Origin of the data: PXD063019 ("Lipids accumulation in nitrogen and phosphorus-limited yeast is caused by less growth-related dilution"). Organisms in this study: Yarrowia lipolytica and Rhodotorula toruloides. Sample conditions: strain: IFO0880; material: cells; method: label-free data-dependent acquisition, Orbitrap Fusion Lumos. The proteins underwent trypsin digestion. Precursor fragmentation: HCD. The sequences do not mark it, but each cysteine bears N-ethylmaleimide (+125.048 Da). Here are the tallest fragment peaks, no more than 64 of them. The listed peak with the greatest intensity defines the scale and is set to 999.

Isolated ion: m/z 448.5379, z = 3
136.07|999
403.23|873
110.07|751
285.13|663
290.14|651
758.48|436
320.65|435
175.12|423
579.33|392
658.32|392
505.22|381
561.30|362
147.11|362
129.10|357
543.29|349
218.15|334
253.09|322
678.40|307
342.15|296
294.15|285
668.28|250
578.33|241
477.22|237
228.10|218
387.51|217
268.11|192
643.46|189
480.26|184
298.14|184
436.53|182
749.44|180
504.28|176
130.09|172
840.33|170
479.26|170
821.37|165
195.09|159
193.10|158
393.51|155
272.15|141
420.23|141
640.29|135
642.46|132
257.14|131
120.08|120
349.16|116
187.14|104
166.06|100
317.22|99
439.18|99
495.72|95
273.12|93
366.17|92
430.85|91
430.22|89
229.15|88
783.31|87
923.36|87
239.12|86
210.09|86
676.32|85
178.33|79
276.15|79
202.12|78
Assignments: immonium Y 136.07, y3 403.23, immonium H 110.07, b2 285.13, y2 290.14, y1 175.12, y6-18 658.32, b4 505.22, y5 561.30, y5-18 543.29, b3 342.15, b5 668.28, a4 477.22, y4 504.28, b7 840.33, y7-18 821.37, internal-HG 195.09, y5-18^2+ 272.15, a2 257.14, immonium F 120.08, y2-17 273.12, b6 783.31, b8-18 923.36, y6 676.32, y3^2+ 202.12
ID: FHGYYDGTIDR
Conf.: 99%
Elemental formula: C61H82N16O19 | Calculated mass: 1342.5942 Da | Error: -1.7 ppm | Explained intensity: 52% | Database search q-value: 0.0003 | Order taken from the database: F1-H2
Probably mixed in: HDLIVVAK, 2+, precursor 447.77. Ions: y1 147.11, y2 218.15, b2 253.09, y3 317.22, b3 366.17, b4 479.26, b5 578.33, y6 642.46